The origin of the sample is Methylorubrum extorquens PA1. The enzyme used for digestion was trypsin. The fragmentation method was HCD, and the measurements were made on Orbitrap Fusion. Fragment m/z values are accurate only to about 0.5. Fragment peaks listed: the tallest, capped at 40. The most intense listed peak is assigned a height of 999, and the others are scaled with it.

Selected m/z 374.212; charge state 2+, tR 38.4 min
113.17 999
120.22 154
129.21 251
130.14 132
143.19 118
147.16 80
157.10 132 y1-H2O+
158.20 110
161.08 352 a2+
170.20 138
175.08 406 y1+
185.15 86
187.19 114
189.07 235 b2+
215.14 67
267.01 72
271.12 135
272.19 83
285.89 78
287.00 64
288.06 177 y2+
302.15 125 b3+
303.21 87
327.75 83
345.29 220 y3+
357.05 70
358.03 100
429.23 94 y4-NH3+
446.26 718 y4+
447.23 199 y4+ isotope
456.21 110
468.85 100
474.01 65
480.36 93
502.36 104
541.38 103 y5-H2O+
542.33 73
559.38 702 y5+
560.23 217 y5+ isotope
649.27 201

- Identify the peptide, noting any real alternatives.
  GMLTGLR [secure, 99%]

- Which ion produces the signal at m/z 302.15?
  The identity of the m/z 302.15 peak is b3+: the first 3 residues (GML), charge 1+.

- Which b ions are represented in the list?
  b2 and b3.